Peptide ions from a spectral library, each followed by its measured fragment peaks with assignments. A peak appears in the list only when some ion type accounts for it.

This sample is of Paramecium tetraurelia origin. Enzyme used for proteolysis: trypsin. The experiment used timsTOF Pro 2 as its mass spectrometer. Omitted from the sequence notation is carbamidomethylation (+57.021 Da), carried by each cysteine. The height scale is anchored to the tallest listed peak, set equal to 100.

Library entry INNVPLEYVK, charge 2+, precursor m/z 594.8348
86.0970=68 <immonium L/I>
87.0558=6 <immonium N>
129.1022=6 <y1-18>
136.0753=5 <immonium Y>
147.1129=11 <y1>
211.1068=4 <b2-17>
228.1342=28 <b2>
229.0934=4 <int(NN)>
328.1633=5 <int(NNV)>
340.1879=5 <int(PLE)>
342.1774=29 <b3>
409.2431=16 <y3>
503.2523=15 <int(PLEY)>
748.4236=100 <y6>
847.4838=8 <y7>
961.5343=10 <y8>
Assignment confidence: secure, 99%

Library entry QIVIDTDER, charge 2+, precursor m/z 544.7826
84.0450=7 <immonium E-18>
86.0967=92 <immonium L/I>
175.1179=9 <y1>
214.1539=37 <a2>
224.1386=15 <b2-18>
242.1495=10 <b2>
304.1599=59 <y2>
535.7707=20 <prec-18^2+>
635.2599=53 <y5>
748.3419=58 <y6>
847.4078=100 <y7>
Assignment confidence: secure, 99%

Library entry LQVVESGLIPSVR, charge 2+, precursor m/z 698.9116
143.1172=61 <int(GL-28)>
171.1116=12 <int(GL)>
175.1176=14 <y1>
242.1485=100 <b2>
341.2157=58 <b3>
458.2693=60 <y4>
741.4500=34 <y7>
828.4787=55 <y8>
957.5259=83 <y9>
1056.5930=66 <y10>
1155.6567=89 <y11>
Assignment confidence: secure, 99%